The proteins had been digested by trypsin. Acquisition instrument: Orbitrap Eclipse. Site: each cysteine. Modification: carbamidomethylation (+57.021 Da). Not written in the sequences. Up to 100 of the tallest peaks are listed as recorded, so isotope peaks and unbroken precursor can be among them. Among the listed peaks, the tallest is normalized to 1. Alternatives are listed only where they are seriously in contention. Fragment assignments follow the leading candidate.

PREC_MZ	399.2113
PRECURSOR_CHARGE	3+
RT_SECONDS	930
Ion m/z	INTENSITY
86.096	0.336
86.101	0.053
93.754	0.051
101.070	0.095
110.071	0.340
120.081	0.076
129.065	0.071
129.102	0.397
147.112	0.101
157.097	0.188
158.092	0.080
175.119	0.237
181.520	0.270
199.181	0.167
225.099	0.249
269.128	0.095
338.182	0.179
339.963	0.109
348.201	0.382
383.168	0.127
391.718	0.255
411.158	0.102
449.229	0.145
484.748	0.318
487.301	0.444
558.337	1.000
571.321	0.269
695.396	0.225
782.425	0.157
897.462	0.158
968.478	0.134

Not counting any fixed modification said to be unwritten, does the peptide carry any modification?
No, none.

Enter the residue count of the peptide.
The peptide has 12 residues.

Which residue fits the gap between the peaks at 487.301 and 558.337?
The residue matching the gap of 71.036 is alanine (A), residue mass 71.037.

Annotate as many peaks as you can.
175.119 is y1, 487.301 is y4, 558.337 is y5, 695.396 is y6, 348.201 is y6++, 782.425 is y7, 391.718 is y7++, 897.462 is y8, 449.229 is y8++, 968.478 is y9, 484.748 is y9++, 129.065 is b2, 158.092 is y1-NH3, 101.070 is a2, 129.102 is int GV-CO, 157.097 is int GV, 225.099 is int SH, 86.096 is Imm-L/I, 110.071 is Imm-H

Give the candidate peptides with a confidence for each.
AGVADSHAALQR
Estimated probability: 0.99